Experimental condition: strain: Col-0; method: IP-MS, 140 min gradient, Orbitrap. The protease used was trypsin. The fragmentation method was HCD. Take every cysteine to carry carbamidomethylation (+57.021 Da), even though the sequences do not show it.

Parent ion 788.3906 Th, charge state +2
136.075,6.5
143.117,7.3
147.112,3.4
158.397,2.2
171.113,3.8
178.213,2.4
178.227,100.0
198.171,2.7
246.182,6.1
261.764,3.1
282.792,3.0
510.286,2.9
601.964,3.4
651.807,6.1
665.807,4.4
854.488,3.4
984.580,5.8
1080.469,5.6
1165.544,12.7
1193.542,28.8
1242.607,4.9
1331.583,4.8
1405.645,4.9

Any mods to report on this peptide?
No, there is none to report.

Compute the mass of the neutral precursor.
1574.767 Da = 2 × (m/z − 1.00728).

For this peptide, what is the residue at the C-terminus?
Lysine (K).

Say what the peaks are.
y1 +K: 147.112
y2 +V: 246.182
y7: 854.488
y11: 1242.607
b2 +AV: 171.113
b10: 1080.469
b11 +L: 1193.542
b12^2 +H: 665.807
a2: 143.117
a11: 1165.544
immonium Y: 136.075

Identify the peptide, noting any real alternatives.
AVYSDADRDSLHVK, probability 0.99

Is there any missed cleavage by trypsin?
1, C-terminal to R8.